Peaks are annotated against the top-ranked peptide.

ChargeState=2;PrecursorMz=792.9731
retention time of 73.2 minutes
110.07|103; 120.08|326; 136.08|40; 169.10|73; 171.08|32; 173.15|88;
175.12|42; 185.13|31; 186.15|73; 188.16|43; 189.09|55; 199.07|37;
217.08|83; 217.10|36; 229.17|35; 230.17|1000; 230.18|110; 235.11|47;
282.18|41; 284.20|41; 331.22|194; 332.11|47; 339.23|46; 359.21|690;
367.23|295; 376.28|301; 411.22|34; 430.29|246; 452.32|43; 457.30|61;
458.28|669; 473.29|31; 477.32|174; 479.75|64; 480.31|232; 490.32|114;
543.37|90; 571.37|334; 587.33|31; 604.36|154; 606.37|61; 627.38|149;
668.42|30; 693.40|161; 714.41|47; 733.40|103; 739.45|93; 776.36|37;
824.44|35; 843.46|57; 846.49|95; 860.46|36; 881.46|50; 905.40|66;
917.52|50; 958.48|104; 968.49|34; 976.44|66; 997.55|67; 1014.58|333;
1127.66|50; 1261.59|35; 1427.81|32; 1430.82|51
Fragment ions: 376.28: y1; 490.32: y2; 604.36: y3; 733.40: y4; 846.49: y5; 917.52: y6; 1014.58: y7; 1127.66: y8; 359.21: b1; 458.28: b2; 571.37: b3; 668.42: b4; 739.45: b5; 473.29: y2-NH3; 587.33: y3-NH3; 997.55: y7-NH3; 331.22: a1; 430.29: a2; 543.37: a3; 169.10: internal PA; 185.13: internal AL; 282.18: internal LPA; 411.22: internal PALE; 230.17: whole tag
Leading candidate: (+229.16)-EVLPALENNK(+229.16)
Match confidence: 99%
Modifications: a TMT 6/10/11-plex tag on the N-terminus and a TMT 6/10/11-plex tag on K10; Monoisotopic mass: 1583.9289 Da; Share of listed intensity explained: 60%; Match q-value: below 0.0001; Protein's organism: Homo sapiens; Neutral mass: 1583.932 Da

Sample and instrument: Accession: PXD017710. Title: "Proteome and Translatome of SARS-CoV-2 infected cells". In terms of species, the sample is from Homo sapiens. Experimental condition: run type: fraction series; material: cells; fraction: 3. Protease used: trypsin. Note that the data were acquired on Q Exactive HF with HCD fragmentation.